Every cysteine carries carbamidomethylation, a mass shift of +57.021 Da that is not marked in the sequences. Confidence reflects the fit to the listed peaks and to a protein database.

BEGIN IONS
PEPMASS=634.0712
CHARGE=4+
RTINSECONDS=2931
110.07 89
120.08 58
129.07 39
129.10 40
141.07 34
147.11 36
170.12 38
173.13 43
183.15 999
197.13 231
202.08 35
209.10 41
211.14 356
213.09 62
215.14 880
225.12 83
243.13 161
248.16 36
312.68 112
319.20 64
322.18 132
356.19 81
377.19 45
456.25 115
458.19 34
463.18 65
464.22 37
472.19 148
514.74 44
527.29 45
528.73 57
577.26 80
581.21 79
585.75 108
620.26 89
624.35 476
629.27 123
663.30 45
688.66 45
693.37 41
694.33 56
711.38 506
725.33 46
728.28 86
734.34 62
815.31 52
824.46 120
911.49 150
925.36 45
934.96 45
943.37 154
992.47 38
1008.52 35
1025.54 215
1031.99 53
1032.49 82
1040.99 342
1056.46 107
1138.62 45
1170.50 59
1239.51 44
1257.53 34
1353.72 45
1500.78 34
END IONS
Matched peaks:
| m/z | ion |
|---|---|
| 183.15 | int. LP-CO |
| 215.14 | a2 |
| 711.38 | y7 |
| 624.35 | y6 |
| 211.14 | int. LP |
| 1040.99 | y19^2+ |
| 1025.54 | y10 |
| 243.13 | b2 |
| 911.49 | y9 |
| 322.18 | b3-H2O |
| 824.46 | y8 |
| 456.25 | y4 |
| 312.68 | y6^2+ |
| 110.07 | immonium H |
| 728.28 | int. PN(+0.98)ACHF |
| 225.12 | b2-H2O |
| 1032.49 | y19-NH3^2+ |
| 356.19 | y7^2+ |
| 581.21 | int. PN(+0.98)ACH |
| 319.20 | y3 |
| 213.09 | int. PN(+0.98) |
| 120.08 | immonium F |
| 694.33 | y19^3+ |
| 1031.99 | y19-H2O^2+ |
| 377.19 | int. PAHA |
| 527.29 | y5 |
| 1138.62 | y11 |
| 934.96 | y17^2+ |
| 209.10 | int. AH |
| 693.37 | y7-H2O |
| 129.10 | y1-H2O |
| 992.47 | y18^2+ |
| 248.16 | y2 |
| 147.11 | y1 |
| 202.08 | int. NS |
| 1008.52 | y10-NH3 |
| 1500.78 | y14 |
ID: ELPLPN(+0.98)ACHFSQINSLSPAHATK, probability 75%; or ELPLPNACHFSQINSLSPAHATK at M+1, probability 25%
A deamidated peptide is hard to tell from a heavier isotope of the unmodified one.
Observed mass: 2532.256 Da

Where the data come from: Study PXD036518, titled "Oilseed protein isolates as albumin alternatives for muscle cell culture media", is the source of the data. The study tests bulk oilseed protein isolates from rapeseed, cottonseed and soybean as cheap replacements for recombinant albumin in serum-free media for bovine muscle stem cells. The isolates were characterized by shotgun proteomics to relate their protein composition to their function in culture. Alkaline extraction (pH 12.5), acid precipitation (pH 4.5), resolubilization at pH 7.2, 3 kDa ultrafiltration; DTT/IAA, S-trap trypsin digestion; nanoLC C18 100-min gradient, Orbitrap Exploris 480 DDA. The protease here was trypsin. Note that the data were acquired on Orbitrap Exploris 480 with HCD fragmentation.